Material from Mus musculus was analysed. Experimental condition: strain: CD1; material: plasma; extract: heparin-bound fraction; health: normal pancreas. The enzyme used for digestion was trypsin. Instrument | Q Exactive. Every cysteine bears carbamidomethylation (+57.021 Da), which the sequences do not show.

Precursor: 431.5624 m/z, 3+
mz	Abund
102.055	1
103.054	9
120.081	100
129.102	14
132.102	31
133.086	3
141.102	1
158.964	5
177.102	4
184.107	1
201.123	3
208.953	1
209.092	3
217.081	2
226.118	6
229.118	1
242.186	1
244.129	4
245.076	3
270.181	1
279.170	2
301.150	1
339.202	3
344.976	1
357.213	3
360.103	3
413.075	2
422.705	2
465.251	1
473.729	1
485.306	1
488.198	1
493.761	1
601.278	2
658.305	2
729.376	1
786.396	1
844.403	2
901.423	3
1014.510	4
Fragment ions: 132.102 y(1) +L, 279.170 y(2) +F, 244.129 b(2) +DK, 357.213 b(3) +L, 485.306 b(4) +K, 729.376 b(6) +DE, 844.403 b(7) +D, 422.705 b(7) 2+, 1014.510 b(9) +LG, 226.118 b(2)-H2O, 339.202 b(3)-H2O, 201.123 DL-CO internal, 217.081 DE-CO internal, 229.118 DL internal, 242.186 KL internal, 245.076 DE internal, 360.103 DED internal, 488.198 KDED internal, 102.055 immonium E, 120.081 immonium F
Proposed peptides:
1. DKLKDEDLGFL (98%)
PTMs: none | Elemental formula: C58H93N13O20 | Monoisotopic mass: 1291.6660 Da | Error: -0.5 ppm | Bonds covered: 7 of 10 | Precursor neutral mass: 1291.665 Da | Order not fixed by the main ion series: D1-K2, D5-E6, L8-G9